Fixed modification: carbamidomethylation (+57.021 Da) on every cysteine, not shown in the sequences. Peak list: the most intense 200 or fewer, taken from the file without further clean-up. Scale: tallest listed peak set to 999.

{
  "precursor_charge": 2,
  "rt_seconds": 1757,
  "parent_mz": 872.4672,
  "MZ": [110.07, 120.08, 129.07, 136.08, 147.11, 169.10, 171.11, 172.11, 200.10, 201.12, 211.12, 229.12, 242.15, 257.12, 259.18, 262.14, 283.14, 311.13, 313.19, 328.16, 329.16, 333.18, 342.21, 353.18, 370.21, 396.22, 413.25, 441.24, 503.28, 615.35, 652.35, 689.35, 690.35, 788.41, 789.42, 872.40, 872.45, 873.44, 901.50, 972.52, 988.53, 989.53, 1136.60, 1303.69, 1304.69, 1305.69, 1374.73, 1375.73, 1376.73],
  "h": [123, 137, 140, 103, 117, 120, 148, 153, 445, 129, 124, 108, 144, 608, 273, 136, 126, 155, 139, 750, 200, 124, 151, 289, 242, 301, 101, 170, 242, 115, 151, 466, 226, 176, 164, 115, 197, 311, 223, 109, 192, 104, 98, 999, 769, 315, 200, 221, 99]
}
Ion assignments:
y1 +K	147.11
y2 +D	262.14
y3 +A	333.18
y5 +GL	503.28
y7 +GE	689.35
y8 +V	788.41
y9 +L	901.50
y10 +S	988.53
y13 +PAF	1303.69
y13++	652.35
y14 +A	1374.73
b2 +IG	171.11
b3 +A	242.15
b4 +Q	370.21
b5 +A	441.24
b4-NH3	353.18
a4	342.21
a5	413.25
internal-GA	129.07
internal-AP	169.10
internal-AQ-CO	172.11
internal-AQ	200.10
internal-SL	201.12
internal-GAQ	257.12
internal-GAQA	328.16
internal-PAFSLV	615.35
F immonium	120.08
internal-GAQA 13C	329.16
y7 13C	690.35
y8 13C	789.42
y10 13C	989.53
y13 13C	1304.69
y13 13C2	1305.69
y14 13C	1375.73
y14 13C2	1376.73
Top candidate: IGAQAPAFSLVGEGLADK (99%)
PTMs: none; Precursor mass error: -0.3 ppm; Explained intensity: 80%; Backbone bonds with an ion: 12 of 17; Precursor neutral mass: 1742.920 Da; Order not fixed by the main ion series: I1-G2, P6-F8, G12-E13, G14-L15

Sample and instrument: Proteins briefly run into SDS-PAGE, excised as a single band, trypsin-digested; peptides analysed by LC-MS/MS on an Orbitrap Astral. Recorded for this sample: material: biological traces on historical clothing; extract: SDS-PAGE single band, trypsin digest. The protease here was trypsin. Instrument used: Orbitrap Astral.